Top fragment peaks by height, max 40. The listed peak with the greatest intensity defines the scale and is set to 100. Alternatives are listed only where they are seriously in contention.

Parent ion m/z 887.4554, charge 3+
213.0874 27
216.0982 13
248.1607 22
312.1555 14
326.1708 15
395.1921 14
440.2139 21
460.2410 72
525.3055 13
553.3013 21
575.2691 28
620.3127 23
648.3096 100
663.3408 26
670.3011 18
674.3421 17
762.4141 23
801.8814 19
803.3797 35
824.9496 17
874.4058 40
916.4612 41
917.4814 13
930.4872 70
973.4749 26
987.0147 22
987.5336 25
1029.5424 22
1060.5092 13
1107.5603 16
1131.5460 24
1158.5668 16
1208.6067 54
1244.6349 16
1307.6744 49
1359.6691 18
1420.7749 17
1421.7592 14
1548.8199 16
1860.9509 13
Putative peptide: ETESQLLPDVGAIVTC[+57.0215]K[+57.0215]VSSINSR
ID confidence: 40%
Alternative assignments: another sequence or form - 60%
Assigned peaks: 663.3408 y6, 762.4141 y7, 1107.5603 y9, 1208.6067 y10, 1307.6744 y11, 1548.8199 y14, 930.4872 y17²⁺, 213.0874 b2-H2O, 670.3011 b6-H2O, 312.1555 internal-PDV, 326.1708 internal-LPD, 440.2139 internal-PDVGA, 553.3013 internal-PDVGAI

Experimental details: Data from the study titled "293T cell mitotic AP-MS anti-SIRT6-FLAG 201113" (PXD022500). The origin of the sample is Homo sapiens. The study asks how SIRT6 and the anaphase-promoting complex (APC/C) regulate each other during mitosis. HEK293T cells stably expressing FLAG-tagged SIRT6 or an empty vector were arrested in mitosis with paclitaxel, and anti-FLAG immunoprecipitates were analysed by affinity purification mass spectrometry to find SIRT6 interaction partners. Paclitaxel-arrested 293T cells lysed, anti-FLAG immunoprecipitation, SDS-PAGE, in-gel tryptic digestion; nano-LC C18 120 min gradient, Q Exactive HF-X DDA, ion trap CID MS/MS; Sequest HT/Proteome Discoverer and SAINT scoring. The sample: strain: HEK293T; material: cells; treatment: paclitaxel (mitotic arrest); time: mitosis; medium: DMEM with 10% fetal bovine serum; extract: anti-FLAG immunoprecipitation, in-gel digest. Proteolytic enzyme: trypsin. The fragmentation method was HCD.